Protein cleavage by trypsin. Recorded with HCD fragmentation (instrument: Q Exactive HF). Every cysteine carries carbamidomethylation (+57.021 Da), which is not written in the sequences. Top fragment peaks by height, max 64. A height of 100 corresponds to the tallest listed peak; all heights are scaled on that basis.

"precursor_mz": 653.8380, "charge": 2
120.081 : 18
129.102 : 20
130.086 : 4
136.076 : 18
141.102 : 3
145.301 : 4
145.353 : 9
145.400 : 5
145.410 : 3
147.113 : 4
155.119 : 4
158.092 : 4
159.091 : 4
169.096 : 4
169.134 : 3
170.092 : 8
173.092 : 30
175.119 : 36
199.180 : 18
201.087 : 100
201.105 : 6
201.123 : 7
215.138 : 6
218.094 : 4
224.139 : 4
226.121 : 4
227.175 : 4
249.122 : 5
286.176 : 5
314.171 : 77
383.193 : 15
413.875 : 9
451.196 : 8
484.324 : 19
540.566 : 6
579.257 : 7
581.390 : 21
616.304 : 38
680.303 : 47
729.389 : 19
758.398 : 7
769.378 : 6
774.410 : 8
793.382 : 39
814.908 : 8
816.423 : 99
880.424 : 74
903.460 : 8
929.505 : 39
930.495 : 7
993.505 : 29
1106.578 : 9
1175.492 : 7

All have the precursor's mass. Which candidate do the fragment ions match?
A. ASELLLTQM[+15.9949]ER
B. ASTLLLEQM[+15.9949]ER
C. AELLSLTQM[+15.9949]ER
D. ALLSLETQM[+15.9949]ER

Option C. Matched b and y fragment ions: 5 for A, 3 for B, 10 for C and 4 for D.

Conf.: 0.99
Fragment annotation: 158.092 y1-NH3; 173.092 a2; 175.119 y1; 199.180 internal LL-CO; 201.087 b2; 201.123 internal LS; 215.138 internal LT; 227.175 internal LL; 286.176 a3; 314.171 b3; 451.196 y3; 579.257 y4; 616.304 y5-CH4SO; 680.303 y5; 729.389 y6-CH4SO; 793.382 y6; 816.423 y7-CH4SO; 880.424 y7; 929.505 y8-CH4SO; 993.505 y8; 1106.578 y9